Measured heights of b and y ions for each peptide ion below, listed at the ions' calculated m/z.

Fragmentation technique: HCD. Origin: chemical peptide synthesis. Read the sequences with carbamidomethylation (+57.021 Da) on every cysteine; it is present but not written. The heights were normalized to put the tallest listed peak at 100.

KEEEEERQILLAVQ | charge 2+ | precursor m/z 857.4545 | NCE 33
642.825 100 "b10^2"
147.076 96 "y1"
734.886 73 "b12^2"
586.283 68 "b9^2"
699.367 68 "b11^2"
246.145 53 "y2"
529.741 24 "b8^2"
784.420 13 "b13^2"
1284.643 13 "b10"
1468.764 11 "b12"
1171.559 10 "b9"
1397.727 8 "b11"
317.182 6 "y3"
1058.475 6 "b8"
258.145 5 "b2"
430.266 4 "y4"
930.416 4 "b7"
940.594 4 "y8"
387.187 3 "b3"
516.230 3 "b4"
645.273 3 "b5"
1069.636 3 "y9"
1198.679 3 "y10"
1327.722 3 "y11"
1456.764 3 "y12"
465.712 2 "b7^2"
774.315 2 "b6"
1567.833 2 "b13"
543.350 1 "y5"

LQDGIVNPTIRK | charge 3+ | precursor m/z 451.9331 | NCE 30
614.398 100 "y5"
728.441 53 "y6"
827.510 33 "y7"
556.825 22 "y10^2"
242.150 21 "b2"
307.703 21 "y5^2"
147.113 16 "y1"
499.311 14 "y9^2"
517.346 14 "y4"
364.724 11 "y6^2"
414.259 10 "y7^2"
416.298 10 "y3"
527.282 9 "b5"
357.177 7 "b3"
414.198 7 "b4"
620.854 6 "y11^2"
303.214 3 "y2"
740.394 3 "b7"
997.615 3 "y9"

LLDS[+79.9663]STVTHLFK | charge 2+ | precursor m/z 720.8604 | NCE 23
607.776 100 "y10^2"
664.318 39 "y11^2"
1214.545 36 "y10"
342.202 35 "b3"
294.181 34 "y2"
645.372 30 "y5"
147.113 29 "y1"
227.175 28 "b2"
1294.608 27 "b11"
1147.539 21 "b10"
1099.518 19 "y9"
407.265 18 "y3"
845.488 14 "y7"
544.324 12 "y4"
1034.455 11 "b9"
550.263 10 "y9^2"
744.440 8 "y6"

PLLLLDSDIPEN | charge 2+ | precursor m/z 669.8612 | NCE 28
359.156 100 "y3"
867.482 34 "b8"
980.566 19 "b9"
133.061 13 "y1"
437.312 8 "b4"
665.423 8 "b6"
324.228 6 "b3"
550.396 6 "b5"
262.103 4 "y2"
752.455 3 "b7"
211.144 2 "b2"
472.240 2 "y4"
1206.662 2 "b11"

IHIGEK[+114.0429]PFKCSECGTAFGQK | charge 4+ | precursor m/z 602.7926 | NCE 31
251.150 100 "b2"
550.298 88 "y5"
708.367 72 "y7"
479.261 69 "y4"
808.863 54 "y14^2"
868.398 45 "y8"
332.193 41 "y3"
364.234 41 "b3"
651.346 35 "y6"
770.882 29 "b12^2"
792.436 28 "b6"
396.722 25 "b6^2"
147.113 21 "y1"
434.703 14 "y8^2"
240.134 13 "y4^2"
879.409 13 "b14^2"
686.803 12 "y12^2"
760.337 12 "y13^2"
514.257 9 "b12^3"
706.361 7 "b11^2"
445.248 6 "b7^2"
518.782 6 "b8^2"
539.578 6 "y14^3"
620.291 6 "y15^3"
720.007 6 "y18^3"
850.898 6 "b13^2"
275.171 5 "y2"
275.653 5 "y5^2"
326.177 5 "y6^2"
471.243 5 "b11^3"
442.233 4 "b10^3"

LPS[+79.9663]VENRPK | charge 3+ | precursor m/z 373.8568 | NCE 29
643.352 100 "y5"
514.310 73 "y4"
742.421 32 "y6"
147.113 28 "y1"
244.166 28 "y2"
257.658 19 "y4^2"
400.267 18 "y3"
322.180 14 "y5^2"
371.714 14 "y6^2"
211.144 10 "b2"
909.419 6 "y7"

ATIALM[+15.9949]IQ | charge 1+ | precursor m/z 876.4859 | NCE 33
357.213 100 "b4"
260.160 54 "y2"
286.176 48 "b3"
617.333 43 "b6"
407.196 41 "y3"
470.297 34 "b5"
147.076 22 "y1"
520.280 20 "y4"
173.092 10 "b2"

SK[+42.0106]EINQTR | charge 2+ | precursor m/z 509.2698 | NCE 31
760.395 100 "y6"
631.352 42 "y5"
258.145 39 "b2"
518.268 27 "y4"
387.187 24 "b3"
175.119 9 "y1"
742.373 9 "b6"
465.754 7 "y7^2"
500.271 7 "b4"
276.167 6 "y2"
404.225 6 "y3"

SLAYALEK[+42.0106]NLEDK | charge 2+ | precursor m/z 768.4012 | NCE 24
1101.579 100 "y9"
1030.542 98 "y8"
917.457 78 "y7"
272.160 72 "b3"
1264.642 52 "y10"
201.123 50 "b2"
788.415 44 "y6"
632.825 38 "y10^2"
1335.679 37 "y11"
618.309 32 "y5"
506.261 27 "b5"
668.343 26 "y11^2"
262.140 23 "y2"
435.224 21 "b4"
391.182 20 "y3"
619.345 13 "b6"
1145.620 11 "b10"
504.266 10 "y4"
515.774 9 "y8^2"
551.293 9 "y9^2"
748.388 8 "b7"
147.113 6 "y1"
1274.663 5 "b11"
1032.536 4 "b9"
459.232 2 "y7^2"
724.885 2 "y12^2"
1389.690 2 "b12"

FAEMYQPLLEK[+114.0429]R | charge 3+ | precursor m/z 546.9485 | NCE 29
869.520 100 "y6"
659.383 66 "y4"
546.299 49 "y3"
435.264 34 "y6^2"
348.155 22 "b3"
219.113 21 "b2"
772.468 16 "y5"
770.318 15 "b6"
417.257 14 "y2"
479.196 14 "b4"
642.259 11 "b5"
997.579 6 "y7"
175.119 5 "y1"
1160.642 4 "y8"
330.195 3 "y4^2"
867.371 2 "b7"

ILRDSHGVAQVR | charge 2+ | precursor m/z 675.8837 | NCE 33
175.119 100 "y1"
853.464 79 "y8"
539.294 78 "b10^2"
498.303 70 "b4"
629.373 59 "y6"
968.491 53 "y9"
475.264 42 "b9^2"
766.432 34 "y7"
439.746 27 "b8^2"
383.277 26 "b3"
562.800 24 "y10^2"
588.828 24 "b11^2"
1176.648 24 "b11"
390.212 23 "b7^2"
878.484 23 "b8"
473.283 21 "y4"
722.394 21 "b6"
949.521 19 "b9"
619.342 18 "y11^2"
1077.580 18 "b10"
227.175 13 "b2"
779.416 11 "b7"
585.336 10 "b5"
274.187 8 "y2"
402.246 8 "y3"
427.236 8 "y8^2"
484.749 8 "y9^2"
572.352 8 "y5"
383.720 6 "y7^2"
361.701 4 "b6^2"